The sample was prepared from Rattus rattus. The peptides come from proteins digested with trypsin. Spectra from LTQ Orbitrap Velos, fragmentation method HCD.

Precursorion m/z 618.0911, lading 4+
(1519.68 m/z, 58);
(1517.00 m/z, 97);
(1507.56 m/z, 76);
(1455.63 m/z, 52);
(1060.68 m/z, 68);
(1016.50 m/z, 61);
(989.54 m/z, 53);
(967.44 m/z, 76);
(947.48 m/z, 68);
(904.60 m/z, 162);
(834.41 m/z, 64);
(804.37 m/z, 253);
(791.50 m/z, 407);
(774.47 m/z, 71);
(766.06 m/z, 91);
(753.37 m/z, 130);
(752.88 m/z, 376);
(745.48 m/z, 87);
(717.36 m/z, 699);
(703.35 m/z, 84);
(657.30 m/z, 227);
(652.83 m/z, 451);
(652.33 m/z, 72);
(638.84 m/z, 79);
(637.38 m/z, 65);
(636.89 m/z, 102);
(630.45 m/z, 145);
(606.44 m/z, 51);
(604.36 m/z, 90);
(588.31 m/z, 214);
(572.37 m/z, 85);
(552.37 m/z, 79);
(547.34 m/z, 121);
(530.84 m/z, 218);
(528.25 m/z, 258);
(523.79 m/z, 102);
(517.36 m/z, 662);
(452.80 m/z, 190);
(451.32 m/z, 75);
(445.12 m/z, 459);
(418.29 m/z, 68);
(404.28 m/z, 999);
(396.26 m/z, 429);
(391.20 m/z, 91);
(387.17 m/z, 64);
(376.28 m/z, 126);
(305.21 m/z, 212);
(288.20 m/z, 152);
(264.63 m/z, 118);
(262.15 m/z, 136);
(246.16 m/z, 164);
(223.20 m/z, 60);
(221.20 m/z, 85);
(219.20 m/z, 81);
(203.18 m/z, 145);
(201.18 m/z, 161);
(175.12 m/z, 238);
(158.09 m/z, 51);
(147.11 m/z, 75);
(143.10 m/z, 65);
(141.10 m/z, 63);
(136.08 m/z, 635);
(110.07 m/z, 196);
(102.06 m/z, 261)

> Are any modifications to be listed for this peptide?
Yes, specifically an iTRAQ 8-plex tag on the N-terminus, oxidation on M10 and an iTRAQ 8-plex tag on K16.

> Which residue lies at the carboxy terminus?
R = arginine.

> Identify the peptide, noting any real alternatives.
(itraq8)-VILDGDSEEM(ox)GVIPSK(itraq8)R
P(correct): 0.99
Alternative assignments: n/a

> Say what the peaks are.
175.12 = y1, 791.50 = y4, 396.26 = y4++, 904.60 = y5, 452.80 = y5++, 1060.68 = y7, 530.84 = y7++, 604.36 = y8++, 404.28 = b1, 517.36 = b2, 630.45 = b3, 745.48 = b4, 158.09 = y1-NH3, 774.47 = y4-NH3, 572.37 = y8-CH4SO++, 376.28 = a1, 102.06 = imm. E, 305.21 = tag ion

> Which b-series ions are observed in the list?
b1, b2, b3 and b4.

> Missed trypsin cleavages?
n = 1; after K16.